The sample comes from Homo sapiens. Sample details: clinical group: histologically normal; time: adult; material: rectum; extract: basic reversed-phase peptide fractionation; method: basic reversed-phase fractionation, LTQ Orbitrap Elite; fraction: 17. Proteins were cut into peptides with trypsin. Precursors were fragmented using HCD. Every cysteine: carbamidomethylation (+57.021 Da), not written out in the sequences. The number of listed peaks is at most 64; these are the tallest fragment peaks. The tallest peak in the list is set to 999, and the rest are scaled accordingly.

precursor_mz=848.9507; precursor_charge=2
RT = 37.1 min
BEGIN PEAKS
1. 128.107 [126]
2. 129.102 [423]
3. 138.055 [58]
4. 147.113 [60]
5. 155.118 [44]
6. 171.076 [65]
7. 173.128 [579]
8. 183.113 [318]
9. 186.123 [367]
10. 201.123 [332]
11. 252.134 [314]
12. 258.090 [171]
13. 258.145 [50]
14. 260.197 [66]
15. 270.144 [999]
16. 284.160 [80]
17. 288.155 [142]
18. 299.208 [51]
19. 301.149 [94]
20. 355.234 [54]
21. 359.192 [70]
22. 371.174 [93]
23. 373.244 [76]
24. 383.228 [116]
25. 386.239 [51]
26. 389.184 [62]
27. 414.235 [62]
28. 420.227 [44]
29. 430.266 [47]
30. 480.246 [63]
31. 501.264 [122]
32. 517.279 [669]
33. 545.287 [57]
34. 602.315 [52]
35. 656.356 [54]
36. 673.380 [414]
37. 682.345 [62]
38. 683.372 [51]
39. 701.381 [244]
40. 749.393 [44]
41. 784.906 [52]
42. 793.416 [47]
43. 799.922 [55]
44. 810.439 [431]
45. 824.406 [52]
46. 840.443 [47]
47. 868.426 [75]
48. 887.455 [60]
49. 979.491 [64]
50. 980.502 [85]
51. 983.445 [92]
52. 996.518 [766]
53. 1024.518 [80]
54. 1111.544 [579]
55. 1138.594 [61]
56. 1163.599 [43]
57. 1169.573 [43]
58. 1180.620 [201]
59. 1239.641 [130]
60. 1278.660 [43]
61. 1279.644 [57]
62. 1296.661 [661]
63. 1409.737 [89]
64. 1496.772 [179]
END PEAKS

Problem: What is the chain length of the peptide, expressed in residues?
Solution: The peptide is 14 residues long.

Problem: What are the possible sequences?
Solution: {"VTSLGKDWHRPCLK": "99%"}

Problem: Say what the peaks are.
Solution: {"270.144": "b3-18", "996.518": "y7", "517.279": "y4", "1296.661": "y10", "1111.544": "y8", "173.128": "a2", "810.439": "y6", "129.102": "y1-18", "673.380": "y5", "186.123": "int GK", "201.123": "b2", "183.113": "b2-18", "701.381": "b7", "1180.620": "b10", "1496.772": "y12", "258.090": "int PC", "288.155": "b3", "1239.641": "y9", "383.228": "b4-18", "301.149": "int GKD", "371.174": "int PCL", "1409.737": "y11", "1024.518": "b9", "359.192": "int TSLG", "260.197": "y2", "979.491": "y7-17", "480.246": "int WHR", "414.235": "int LGKD", "887.455": "b8", "147.113": "y1", "1279.644": "y10-17", "656.356": "y5-17", "299.208": "int LGK", "683.372": "b7-18", "386.239": "int SLGK", "258.145": "int SLG", "840.443": "precursor-17^2", "793.416": "y6-17", "420.227": "y3", "1278.660": "y10-18", "1163.599": "b10-17"}